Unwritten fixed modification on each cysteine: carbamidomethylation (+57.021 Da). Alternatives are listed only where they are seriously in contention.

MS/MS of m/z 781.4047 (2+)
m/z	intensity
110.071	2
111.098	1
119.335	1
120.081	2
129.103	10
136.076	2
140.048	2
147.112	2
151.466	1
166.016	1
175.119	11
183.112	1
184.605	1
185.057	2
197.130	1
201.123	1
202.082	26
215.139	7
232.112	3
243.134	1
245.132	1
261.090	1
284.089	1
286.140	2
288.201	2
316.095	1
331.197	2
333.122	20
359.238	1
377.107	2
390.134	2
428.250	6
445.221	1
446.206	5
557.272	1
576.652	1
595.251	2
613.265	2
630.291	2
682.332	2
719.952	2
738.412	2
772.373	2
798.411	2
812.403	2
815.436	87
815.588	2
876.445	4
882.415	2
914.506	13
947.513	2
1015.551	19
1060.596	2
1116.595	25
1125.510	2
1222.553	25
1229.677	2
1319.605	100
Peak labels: 175.119 [y1], 288.201 [y2], 815.436 [y7], 914.506 [y8], 1015.551 [y9], 1116.595 [y10], 1229.677 [y11], 202.082 [b2], 333.122 [b3], 446.206 [b4], 798.411 [y7-NH3], 185.057 [b2-NH3], 316.095 [b3-NH3], 630.291 [b6-H2O], 183.112 [int TV-H2O], 197.130 [int VP], 201.123 [int TV], 215.139 [int LT], 245.132 [int ML]
Top candidate: SNMLTTVPTNSQLR (99%)
Modified residues: none | Elemental formula: C64H112N20O23S | Calculated monoisotopic mass: 1560.7930 Da | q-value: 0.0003 | Protein: Uncharacterized protein (NEMVEDRAFT_v1g247228, A7ST00) | Protein's organism: Nematostella vectensis | Observed mass: 1560.795 Da | Residues the ladder does not order: S1-N2, P8-Q12

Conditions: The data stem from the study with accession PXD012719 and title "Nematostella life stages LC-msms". Taxonomy: Nematostella vectensis. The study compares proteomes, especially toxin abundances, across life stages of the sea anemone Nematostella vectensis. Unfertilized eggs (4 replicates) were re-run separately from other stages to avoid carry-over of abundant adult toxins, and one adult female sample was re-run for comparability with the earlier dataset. Enzyme used for proteolysis: trypsin. Spectra were acquired on Q Exactive. Multiply charged fragments may be listed at their singly charged m/z, since the data were charge-deconvoluted.